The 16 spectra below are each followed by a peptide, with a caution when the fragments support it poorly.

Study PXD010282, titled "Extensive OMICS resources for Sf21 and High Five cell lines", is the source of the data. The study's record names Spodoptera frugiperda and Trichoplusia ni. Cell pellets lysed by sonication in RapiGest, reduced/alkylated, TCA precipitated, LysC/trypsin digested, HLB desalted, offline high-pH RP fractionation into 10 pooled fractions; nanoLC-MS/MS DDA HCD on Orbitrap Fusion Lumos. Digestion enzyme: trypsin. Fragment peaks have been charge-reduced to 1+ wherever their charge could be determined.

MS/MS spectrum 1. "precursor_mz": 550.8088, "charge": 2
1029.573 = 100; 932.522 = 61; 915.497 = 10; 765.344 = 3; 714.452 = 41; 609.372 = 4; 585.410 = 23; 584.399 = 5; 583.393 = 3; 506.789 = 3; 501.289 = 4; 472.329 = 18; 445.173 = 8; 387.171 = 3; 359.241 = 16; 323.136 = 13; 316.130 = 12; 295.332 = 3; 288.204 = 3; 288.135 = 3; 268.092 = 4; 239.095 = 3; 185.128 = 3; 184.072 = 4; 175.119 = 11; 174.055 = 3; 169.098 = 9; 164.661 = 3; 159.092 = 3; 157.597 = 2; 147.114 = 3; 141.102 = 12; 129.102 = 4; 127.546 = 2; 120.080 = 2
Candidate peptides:
* APW(diox)ELLALR	very likely, 90%
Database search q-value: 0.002; Protein: Tyrosine--tRNA ligase (LOC113503429, A0A7E5WK95); Species: Trichoplusia ni; Neutral mass: 1099.603 Da
Identified fragments: y8 (1029.573), y7 (932.522), y6 (714.452), y5 (585.410), y4 (472.329), y3 (359.241), internal PW(diox) (316.130), a2 (141.102), y1 (175.119), y7-NH3 (915.497), b2 (169.098), internal PW(diox)E (445.173), Imm-W (159.092), b3 (387.171), y2 (288.204), internal PW(diox)-CO (288.135), internal LA (185.128)

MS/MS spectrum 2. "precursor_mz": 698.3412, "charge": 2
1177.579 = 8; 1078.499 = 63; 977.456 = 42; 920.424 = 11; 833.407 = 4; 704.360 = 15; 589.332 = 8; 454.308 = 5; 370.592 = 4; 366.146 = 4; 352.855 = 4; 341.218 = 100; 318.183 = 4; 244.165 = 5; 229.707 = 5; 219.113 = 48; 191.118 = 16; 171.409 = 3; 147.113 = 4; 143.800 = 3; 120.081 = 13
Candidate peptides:
* FAVTGSEN(deam)NTNIK	very likely, 90%
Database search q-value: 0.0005; Protein: Enhancer of mRNA-decapping protein 4 isoform X1 (LOC113501101, A0A7E5WB31); Species: Trichoplusia ni; Neutral mass: 1394.668 Da
Identified fragments: y10 (1078.499), b2 (219.113), y9 (977.456), a2 (191.118), y6 (704.360), Imm-F (120.081), y8 (920.424), y11 (1177.579), y5 (589.332), y7 (833.407), y1 (147.113), b3 (318.183)

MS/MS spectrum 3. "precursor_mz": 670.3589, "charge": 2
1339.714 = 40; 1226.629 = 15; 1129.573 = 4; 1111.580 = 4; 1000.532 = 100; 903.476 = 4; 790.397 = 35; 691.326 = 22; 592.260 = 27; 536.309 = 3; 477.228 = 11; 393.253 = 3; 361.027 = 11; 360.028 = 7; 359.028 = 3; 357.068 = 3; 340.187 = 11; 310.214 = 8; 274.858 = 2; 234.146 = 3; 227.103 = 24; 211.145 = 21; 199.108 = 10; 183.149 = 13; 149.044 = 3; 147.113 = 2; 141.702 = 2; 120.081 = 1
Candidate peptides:
* IPEPIVVN(deam)DQSK	near certain, 98%
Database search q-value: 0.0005; Protein: Pyridoxal-dependent decarboxylase domain-containing protein 1 (LOC113494790, A0A7E5VL92); Species: Trichoplusia ni; Neutral mass: 1338.703 Da
Identified fragments: y9 (1000.532), prec (1339.714), y7 (790.397), y5 (592.260), internal PE (227.103), y6 (691.326), b2 (211.145), y11 (1226.629), a2 (183.149), y4 (477.228), b3 (340.187), internal PE-CO (199.108), internal PIV (310.214), y8 (903.476), y10 (1129.573), internal PEPIV (536.309), y2 (234.146), y1 (147.113)

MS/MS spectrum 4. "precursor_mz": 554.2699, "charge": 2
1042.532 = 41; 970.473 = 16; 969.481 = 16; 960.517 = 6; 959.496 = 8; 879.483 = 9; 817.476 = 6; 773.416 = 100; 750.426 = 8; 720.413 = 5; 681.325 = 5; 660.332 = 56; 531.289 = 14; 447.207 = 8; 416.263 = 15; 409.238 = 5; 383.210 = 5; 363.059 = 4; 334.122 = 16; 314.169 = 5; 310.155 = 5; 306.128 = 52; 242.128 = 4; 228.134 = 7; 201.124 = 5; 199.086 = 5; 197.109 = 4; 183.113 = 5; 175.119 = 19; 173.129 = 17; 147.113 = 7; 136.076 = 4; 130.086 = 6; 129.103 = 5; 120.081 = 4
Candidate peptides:
* M(ox)WLEDQLR at M+1	very likely, 95%
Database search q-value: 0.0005; Neutral mass: 1106.525 Da (M+1 peak)
Identified fragments: y6 (773.416), y5 (660.332), a2 (306.128), y1 (175.119), b2 (334.122), y3 (416.263), y4 (531.289), y7 (959.496), b3 (447.207), b3-CH4SO (383.210)

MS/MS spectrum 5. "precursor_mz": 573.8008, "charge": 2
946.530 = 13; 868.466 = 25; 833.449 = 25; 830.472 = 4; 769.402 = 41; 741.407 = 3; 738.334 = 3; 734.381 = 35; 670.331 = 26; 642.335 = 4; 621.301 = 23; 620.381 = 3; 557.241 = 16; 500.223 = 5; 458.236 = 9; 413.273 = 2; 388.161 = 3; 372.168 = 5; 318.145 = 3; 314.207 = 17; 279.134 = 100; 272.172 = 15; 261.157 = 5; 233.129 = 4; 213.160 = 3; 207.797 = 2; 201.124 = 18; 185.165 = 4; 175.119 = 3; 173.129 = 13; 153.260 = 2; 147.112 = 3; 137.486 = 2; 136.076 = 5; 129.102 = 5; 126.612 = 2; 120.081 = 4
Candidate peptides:
* SFHGAGIVVPY	near certain, 99%
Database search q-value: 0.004; Neutral mass: 1145.587 Da; Specificity: one end was not made by the enzyme
Identified fragments: y2 (279.134), b8 (769.402), b7 (670.331), b9 (868.466), b6 (557.241), b3 (372.168), b5 (500.223), Imm-Y (136.076), a7 (642.335), Imm-F (120.081), internal IV-CO (185.165), internal IV (213.160), a8 (741.407)

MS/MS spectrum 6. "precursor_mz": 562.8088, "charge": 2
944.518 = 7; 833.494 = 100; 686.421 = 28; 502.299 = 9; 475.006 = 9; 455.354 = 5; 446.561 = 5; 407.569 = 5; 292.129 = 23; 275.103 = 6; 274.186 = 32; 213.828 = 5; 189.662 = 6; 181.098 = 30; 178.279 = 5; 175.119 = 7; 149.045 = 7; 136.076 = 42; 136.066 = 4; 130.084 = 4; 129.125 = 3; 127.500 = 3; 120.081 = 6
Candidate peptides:
* YQFALLDVR	near certain, 99%
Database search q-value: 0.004; Neutral mass: 1123.603 Da
Identified fragments: y7 (833.494), Imm-Y (136.076), y2 (274.186), y6 (686.421), b2 (292.129), y4 (502.299), y1 (175.119), y8-NH3 (944.518), Imm-F (120.081), b2-NH3 (275.103)

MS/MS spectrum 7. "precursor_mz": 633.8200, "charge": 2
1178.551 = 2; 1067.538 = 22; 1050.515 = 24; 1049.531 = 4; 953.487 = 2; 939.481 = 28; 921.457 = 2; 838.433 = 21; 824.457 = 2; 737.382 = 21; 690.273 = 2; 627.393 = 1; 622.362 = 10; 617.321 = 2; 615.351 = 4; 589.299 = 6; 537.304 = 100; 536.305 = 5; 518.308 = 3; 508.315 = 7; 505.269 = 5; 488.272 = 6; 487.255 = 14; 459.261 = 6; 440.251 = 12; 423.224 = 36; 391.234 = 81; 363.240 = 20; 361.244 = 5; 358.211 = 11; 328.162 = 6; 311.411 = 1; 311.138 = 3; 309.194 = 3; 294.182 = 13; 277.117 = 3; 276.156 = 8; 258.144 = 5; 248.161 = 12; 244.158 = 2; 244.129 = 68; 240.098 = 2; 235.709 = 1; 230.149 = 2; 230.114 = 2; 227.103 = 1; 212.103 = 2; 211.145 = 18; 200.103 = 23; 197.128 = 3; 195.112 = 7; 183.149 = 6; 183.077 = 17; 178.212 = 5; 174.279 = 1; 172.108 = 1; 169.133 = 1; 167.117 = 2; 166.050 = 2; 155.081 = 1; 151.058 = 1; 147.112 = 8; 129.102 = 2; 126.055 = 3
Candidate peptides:
* AQQTTN(deam)NFITK	very likely, 95%
* AQQTTNN(deam)FITK	long shot, 5%
Same sequence; the site is what is uncertain.
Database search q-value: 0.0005; Neutral mass: 1265.625 Da
Identified fragments for the leading candidate: y8 (939.481), y9-NH3 (1050.515), b2 (200.103), y9 (1067.538), y7 (838.433), y6 (737.382), b2-NH3 (183.077), y2 (248.161), y5 (622.362), y1 (147.112), y4 (508.315), y10-H2O²⁺ (589.299), b3 (328.162), y3 (361.244), y9-H2O (1049.531), b3-NH3 (311.138), y1-H2O (129.102), y2-H2O (230.149), a2 (172.108)

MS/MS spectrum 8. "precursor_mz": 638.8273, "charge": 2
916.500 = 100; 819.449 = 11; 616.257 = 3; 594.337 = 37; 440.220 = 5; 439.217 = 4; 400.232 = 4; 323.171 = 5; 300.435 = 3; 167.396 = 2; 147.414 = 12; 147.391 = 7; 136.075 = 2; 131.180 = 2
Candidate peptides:
* SAGGSPPQPPPQR at M+1	very likely, 90%
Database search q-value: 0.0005; Neutral mass: 1275.640 Da (M+1 peak)
Identified fragments: y8 (916.500), y5 (594.337), y7 (819.449), internal PPQ (323.171), y3 (400.232)

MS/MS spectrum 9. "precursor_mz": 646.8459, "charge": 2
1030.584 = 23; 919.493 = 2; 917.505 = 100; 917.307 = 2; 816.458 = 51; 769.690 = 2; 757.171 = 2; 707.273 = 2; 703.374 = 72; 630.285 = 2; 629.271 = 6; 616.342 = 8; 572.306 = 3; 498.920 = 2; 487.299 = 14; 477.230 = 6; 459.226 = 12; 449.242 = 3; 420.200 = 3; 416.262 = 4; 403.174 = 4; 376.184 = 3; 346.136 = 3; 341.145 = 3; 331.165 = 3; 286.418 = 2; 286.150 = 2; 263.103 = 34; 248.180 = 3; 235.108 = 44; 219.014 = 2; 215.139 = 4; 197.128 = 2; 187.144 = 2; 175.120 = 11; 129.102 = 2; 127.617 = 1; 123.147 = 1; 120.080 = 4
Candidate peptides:
* N(deam)FITISEALQR	near certain, 98%
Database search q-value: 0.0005; Protein: Cysteine--tRNA ligase, cytoplasmic (LOC113508287, A0A7E5X3M7); Species: Trichoplusia ni; Neutral mass: 1291.677 Da
Identified fragments: y8 (917.505), y6 (703.374), y7 (816.458), a2 (235.108), b2 (263.103), y9 (1030.584), y4 (487.299), b4-H2O (459.226), y1 (175.120), y5 (616.342), b4 (477.230), Imm-F (120.080), internal IT (215.139), y3 (416.262), a4 (449.242), b5-H2O (572.306), b3 (376.184), internal IT-CO (187.144), y2-NH3 (286.150), internal IT-H2O (197.128)

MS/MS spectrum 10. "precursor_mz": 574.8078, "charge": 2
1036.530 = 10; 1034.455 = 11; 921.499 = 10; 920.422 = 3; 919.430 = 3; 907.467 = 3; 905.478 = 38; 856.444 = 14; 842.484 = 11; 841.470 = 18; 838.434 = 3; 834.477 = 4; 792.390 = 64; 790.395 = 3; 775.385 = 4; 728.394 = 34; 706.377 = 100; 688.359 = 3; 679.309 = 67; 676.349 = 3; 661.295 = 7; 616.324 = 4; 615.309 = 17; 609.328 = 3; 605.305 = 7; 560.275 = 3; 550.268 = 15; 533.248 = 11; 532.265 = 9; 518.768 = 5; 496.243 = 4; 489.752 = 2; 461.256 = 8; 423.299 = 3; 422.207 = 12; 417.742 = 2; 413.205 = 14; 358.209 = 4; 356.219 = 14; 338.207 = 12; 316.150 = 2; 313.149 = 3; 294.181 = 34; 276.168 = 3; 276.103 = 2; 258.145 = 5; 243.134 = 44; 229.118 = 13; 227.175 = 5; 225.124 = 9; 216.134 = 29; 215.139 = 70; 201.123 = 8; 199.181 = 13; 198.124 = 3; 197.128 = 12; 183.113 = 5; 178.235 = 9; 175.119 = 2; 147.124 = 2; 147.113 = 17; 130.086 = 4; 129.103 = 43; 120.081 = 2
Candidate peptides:
* ELLLEQM(ox)QK at M+1	near certain, 99%
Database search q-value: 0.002; Protein: DNA repair protein complementing XP-C cells homolog (LOC113508369, A0A7E5X1V4); Species: Trichoplusia ni; Neutral mass: 1147.601 Da (M+1 peak)
Identified fragments: a2 (215.139), y5 (679.309), y6 (792.390), b2 (243.134), y1-H2O (129.103), y7 (905.478), y6-CH4SO (728.394), y1 (147.113), y5-CH4SO (615.309), y4 (550.268), b3 (356.219), internal LL-CO (199.181), y3 (422.207), b3-H2O (338.207), b2-H2O (225.124), y5-H2O (661.295), y2-NH3 (258.145), internal LL (227.175), y1-NH3 (130.086), y3-CH4SO (358.209), internal QM(ox) (276.103)

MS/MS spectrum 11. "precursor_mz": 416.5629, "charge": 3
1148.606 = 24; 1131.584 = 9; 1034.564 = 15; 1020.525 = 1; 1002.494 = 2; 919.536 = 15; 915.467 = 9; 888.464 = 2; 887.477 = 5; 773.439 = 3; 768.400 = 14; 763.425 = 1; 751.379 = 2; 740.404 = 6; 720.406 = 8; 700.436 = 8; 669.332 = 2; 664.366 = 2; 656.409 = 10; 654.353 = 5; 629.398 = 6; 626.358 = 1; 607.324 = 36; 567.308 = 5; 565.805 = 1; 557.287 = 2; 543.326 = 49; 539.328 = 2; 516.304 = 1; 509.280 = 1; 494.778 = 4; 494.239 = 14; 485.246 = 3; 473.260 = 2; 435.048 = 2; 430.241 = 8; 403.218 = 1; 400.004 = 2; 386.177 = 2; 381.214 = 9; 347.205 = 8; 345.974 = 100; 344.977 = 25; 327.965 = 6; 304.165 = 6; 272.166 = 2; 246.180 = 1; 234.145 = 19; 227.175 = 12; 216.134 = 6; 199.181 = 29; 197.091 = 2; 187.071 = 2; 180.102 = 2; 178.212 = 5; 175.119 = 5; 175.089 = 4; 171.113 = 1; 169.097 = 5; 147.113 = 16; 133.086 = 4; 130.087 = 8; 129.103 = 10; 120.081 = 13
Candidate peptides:
* VNN(deam)RVPSVFSK	near certain, 98%
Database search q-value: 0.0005; Neutral mass: 1246.667 Da
Identified fragments: y10 (1148.606), y2 (234.145), y1 (147.113), y8 (919.536), y9 (1034.564), b7 (768.400), Imm-F (120.081), y1-H2O (129.103), y10-NH3 (1131.584), y3 (381.214), y1-NH3 (130.087), a7 (740.404), y2-H2O (216.134), y5 (567.308), b4 (485.246), b7-NH3 (751.379), b2-NH3 (197.091), internal NN(deam)R (386.177), y6 (664.366), y10-H2O²⁺ (565.805)

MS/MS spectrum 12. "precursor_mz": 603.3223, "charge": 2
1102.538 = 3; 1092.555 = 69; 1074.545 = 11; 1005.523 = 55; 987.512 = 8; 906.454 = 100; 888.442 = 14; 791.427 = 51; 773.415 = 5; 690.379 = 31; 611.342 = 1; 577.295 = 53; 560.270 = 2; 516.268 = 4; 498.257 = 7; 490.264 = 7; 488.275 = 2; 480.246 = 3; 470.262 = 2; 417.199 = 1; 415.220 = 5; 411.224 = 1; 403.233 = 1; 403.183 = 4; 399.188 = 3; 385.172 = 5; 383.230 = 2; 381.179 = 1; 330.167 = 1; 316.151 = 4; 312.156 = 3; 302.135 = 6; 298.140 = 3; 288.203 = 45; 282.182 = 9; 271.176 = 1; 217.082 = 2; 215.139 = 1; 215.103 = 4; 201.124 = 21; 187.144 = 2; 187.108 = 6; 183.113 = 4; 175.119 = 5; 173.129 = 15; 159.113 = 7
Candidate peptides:
* ISVDTISSDIR	near certain, 99%
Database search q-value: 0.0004; Protein: Dolichyl-diphosphooligosaccharide--protein glycosyltransferase subunit 1 (LOC113496782, A0A7E5VU81); Species: Trichoplusia ni; Neutral mass: 1204.630 Da; Specificity: one end was not made by the enzyme
Identified fragments: y8 (906.454), y10 (1092.555), y9 (1005.523), y5 (577.295), y7 (791.427), y2 (288.203), y6 (690.379), b2 (201.124), a2 (173.129), y8-H2O (888.442), y10-H2O (1074.545), b3-H2O (282.182), y9-H2O (987.512), internal SV-CO (159.113), y4 (490.264), b5-H2O (498.257), internal SV (187.108), internal SVD (302.135), y1 (175.119), b4 (415.220), y7-H2O (773.415), internal SVDT (403.183), internal VDT (316.151), b2-H2O (183.113), internal VD (215.103), b5 (516.268), internal DTI-H2O (312.156), internal VDT-H2O (298.140), internal DT (217.082), internal TI-CO (187.144), a5 (488.275), y5-NH3 (560.270), y3 (403.233), internal TI (215.139), internal DTI (330.167), y2-NH3 (271.176), internal DTIS (417.199), b6-H2O (611.342)

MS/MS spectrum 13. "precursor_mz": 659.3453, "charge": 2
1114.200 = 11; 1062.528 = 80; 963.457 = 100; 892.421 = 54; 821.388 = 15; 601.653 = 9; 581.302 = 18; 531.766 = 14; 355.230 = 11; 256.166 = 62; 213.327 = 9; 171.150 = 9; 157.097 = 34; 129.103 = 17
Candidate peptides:
* GVVVAANKEEACK	very likely, 90%
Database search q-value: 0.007; Protein: Trifunctional purine biosynthetic protein adenosine-3 (LOC113499068, A0A7E5W3W1); Species: Trichoplusia ni; Neutral mass: 1316.676 Da
Identified fragments: y9 (963.457), y10 (1062.528), b3 (256.166), y8 (892.421), b2 (157.097), y11²⁺ (581.302), a2 (129.103), y7 (821.388), y10²⁺ (531.766), b4 (355.230)

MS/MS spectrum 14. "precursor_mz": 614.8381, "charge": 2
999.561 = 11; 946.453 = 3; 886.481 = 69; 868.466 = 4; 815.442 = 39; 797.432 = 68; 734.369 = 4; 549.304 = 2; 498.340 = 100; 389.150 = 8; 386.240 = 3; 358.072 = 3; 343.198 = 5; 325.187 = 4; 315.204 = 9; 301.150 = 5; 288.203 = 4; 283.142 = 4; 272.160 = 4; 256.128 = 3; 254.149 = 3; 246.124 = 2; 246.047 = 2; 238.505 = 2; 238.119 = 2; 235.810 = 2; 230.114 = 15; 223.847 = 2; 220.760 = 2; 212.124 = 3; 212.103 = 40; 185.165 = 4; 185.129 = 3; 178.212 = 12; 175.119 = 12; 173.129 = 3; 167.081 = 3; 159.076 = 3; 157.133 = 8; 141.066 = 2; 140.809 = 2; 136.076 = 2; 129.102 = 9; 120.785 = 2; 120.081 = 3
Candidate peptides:
* ASALAW(ox)DPLLR	likely, 75%
Neutral mass: 1227.662 Da
Identified fragments: y4 (498.340), y7 (886.481), y6-H2O (797.432), b3-H2O (212.103), y6 (815.442), b3 (230.114), y1 (175.119), y8 (999.561), a4 (315.204), internal AL-CO (157.133), b4 (343.198), y7-H2O (868.466), internal SAL (272.160), b4-H2O (325.187), y2 (288.203), b2 (159.076), internal SAL-H2O (254.149), internal AL (185.129), b2-H2O (141.066)

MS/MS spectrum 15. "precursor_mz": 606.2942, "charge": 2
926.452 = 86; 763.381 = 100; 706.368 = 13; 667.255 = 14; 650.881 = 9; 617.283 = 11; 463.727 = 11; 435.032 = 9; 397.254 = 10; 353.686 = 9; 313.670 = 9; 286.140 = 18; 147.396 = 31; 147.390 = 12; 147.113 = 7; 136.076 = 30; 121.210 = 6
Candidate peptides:
* GDIYGN(deam)GHHLK	very likely, 90%
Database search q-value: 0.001; Protein: Retinal-specific ATP-binding cassette transporter-like isoform X1 (LOC113505221, A0A7E5WS46); Species: Trichoplusia ni; Neutral mass: 1210.574 Da
Identified fragments: y7 (763.381), y8 (926.452), Imm-Y (136.076), b3 (286.140), y6 (706.368), y8²⁺ (463.727), y3 (397.254), y6²⁺ (353.686), y1 (147.113)

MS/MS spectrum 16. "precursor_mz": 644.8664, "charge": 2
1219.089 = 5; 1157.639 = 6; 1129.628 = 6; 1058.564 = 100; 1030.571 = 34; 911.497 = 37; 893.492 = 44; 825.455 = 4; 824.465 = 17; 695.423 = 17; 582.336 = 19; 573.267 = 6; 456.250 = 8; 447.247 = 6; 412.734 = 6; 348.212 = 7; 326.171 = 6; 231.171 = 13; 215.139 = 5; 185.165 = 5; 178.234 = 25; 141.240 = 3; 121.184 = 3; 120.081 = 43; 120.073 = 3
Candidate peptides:
* TRPVGAIESFVL	near certain, 99%
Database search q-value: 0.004; Neutral mass: 1287.718 Da; Specificity: one end was not made by the enzyme
Identified fragments: b10 (1058.564), b9-H2O (893.492), Imm-F (120.081), b9 (911.497), a10 (1030.571), b6 (582.336), b7 (695.423), b8 (824.465), y2 (231.171), b9²⁺ (456.250), b7²⁺ (348.212), b8²⁺ (412.734), b9-H2O²⁺ (447.247), b11 (1157.639)